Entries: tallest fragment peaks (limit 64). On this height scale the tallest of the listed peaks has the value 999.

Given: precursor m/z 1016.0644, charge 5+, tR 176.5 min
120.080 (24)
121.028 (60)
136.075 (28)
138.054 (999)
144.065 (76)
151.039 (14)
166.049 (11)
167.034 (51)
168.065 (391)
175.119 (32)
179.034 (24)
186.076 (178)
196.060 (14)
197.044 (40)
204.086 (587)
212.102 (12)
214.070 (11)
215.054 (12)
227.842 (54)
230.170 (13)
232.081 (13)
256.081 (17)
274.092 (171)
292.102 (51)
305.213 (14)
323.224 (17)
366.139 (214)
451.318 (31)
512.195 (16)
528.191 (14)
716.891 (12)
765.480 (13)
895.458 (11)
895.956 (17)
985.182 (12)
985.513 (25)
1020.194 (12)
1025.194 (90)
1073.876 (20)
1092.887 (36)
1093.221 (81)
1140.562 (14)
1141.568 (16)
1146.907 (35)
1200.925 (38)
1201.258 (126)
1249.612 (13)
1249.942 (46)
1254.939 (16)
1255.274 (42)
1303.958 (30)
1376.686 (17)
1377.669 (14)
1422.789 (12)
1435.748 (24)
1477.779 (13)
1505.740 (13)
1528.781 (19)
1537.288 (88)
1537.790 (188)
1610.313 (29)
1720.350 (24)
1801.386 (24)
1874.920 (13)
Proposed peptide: (+304.21)-TNSTFVQALVEHVK(+304.21)EEC(+57.02)DR with an N-glycan of about 2206 Da, composition not settled, probability 0.90
Marked peaks: immonium F (120.080), HexNAc fragment oxonium (138.054), HexNAc fragment oxonium (144.065), HexNAc-2H2O oxonium (168.065), y1 (175.119), HexNAc-H2O oxonium (186.076), HexNAc oxonium (204.086), NeuAc-H2O oxonium (274.092), NeuAc oxonium (292.102), cleaved tag (305.213), HexHexNAc oxonium (366.139), HexHexNAcFuc oxonium (512.195), Hex2HexNAc oxonium (528.191), Y1+++ (1025.194), Y1+Fuc+++ (1073.876), Y2+++ (1092.887), Y2+++ M+1 (1093.221), y6 (1140.562), Y2+Fuc+++ (1141.568), Y3+++ (1146.907), Y4+++ (1200.925), Y4+++ M+1 (1201.258), Y5+++ (1254.939), Y5+++ M+1 (1255.274), y8 (1376.686), Y0++ (1435.748), b11-NH3 (1477.779), y9 (1505.740), Y1++ (1537.288), Y1++ M+1 (1537.790), Y1+Fuc++ (1610.313)

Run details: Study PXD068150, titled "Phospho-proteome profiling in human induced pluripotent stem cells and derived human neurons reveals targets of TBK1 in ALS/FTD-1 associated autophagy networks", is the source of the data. Sample: Homo sapiens. The peptides come from proteins digested with trypsin. MS2 fragmentation method: HCD.